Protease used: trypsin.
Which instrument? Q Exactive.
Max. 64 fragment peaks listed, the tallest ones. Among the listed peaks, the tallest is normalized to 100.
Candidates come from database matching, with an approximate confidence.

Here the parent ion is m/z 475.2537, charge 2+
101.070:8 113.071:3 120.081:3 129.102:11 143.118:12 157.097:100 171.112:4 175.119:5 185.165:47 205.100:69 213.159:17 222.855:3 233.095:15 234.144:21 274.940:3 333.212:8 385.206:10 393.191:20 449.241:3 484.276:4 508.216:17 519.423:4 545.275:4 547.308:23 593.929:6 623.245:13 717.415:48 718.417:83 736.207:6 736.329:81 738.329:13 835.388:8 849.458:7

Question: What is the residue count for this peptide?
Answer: Peptide length = 9 residues.

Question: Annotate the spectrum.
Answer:
  234.14 y2 +SK
  333.21 y3 +V
  547.31 y5 +VD
  717.42 y7 +GI
  233.10 b2 +TM
  129.10 y1-H2O
  205.10 a2
  385.21 internal GIVD

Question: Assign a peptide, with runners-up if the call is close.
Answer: TMGIVDVSK
Estimated probability: 0.98
Apparently also in the isolation window: IVIDDSMR, 2+, precursor 474.74. Ions: y1 175.12, b2 213.16, y3 393.19, y4 508.22, y5 623.25, y6 736.33